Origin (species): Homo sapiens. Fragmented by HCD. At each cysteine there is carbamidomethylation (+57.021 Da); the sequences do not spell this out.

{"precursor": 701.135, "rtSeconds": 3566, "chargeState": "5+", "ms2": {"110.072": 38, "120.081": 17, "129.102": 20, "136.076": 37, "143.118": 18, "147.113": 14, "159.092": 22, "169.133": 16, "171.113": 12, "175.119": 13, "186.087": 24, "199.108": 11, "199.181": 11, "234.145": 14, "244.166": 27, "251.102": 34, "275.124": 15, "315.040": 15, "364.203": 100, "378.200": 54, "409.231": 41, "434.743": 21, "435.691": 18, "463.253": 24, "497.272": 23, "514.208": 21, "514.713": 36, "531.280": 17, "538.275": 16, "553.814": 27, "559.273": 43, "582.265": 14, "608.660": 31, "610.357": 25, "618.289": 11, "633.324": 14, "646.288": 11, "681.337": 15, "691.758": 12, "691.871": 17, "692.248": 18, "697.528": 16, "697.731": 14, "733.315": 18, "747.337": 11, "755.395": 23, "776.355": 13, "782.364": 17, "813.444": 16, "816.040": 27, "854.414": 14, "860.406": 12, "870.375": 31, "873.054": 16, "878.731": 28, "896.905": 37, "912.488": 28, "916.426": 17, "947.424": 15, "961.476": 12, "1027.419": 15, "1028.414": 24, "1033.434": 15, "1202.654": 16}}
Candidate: ANVHHPVLGMTGSGIHTPLESFWYHDMENPK (99%)
Molecular formula: C157H229N43O45S2
Protein match: Biotinidase (BTD, P43251)
Residues: 299-329
Taxon: Homo sapiens
Observed mass: 3500.639 Da
Assigned peaks: 378.200 = b7^2+; 559.273 = b5; 110.072 = immonium H; 896.905 = y14^2+; 136.076 = immonium Y; 870.375 = y7; 878.731 = y23^3+; 244.166 = y2; 816.040 = y21^3+; 463.253 = b9^2+; 186.087 = b2; 755.395 = b7; 159.092 = immonium W; 434.743 = b8^2+; 129.102 = y1-H2O; 733.315 = y6; 435.691 = y7^2+; 143.118 = LG-CO internal; 916.426 = y24^3+; 782.364 = y20^3+; 531.280 = a5; 120.081 = immonium F; 697.528 = precursor-H2O^5+; 1033.434 = y8; 275.124 = HH internal; 947.424 = y15^2+; 147.113 = y1; 697.731 = precursor-NH3^5+; 171.113 = LG internal; 199.108 = TP internal; 618.289 = y5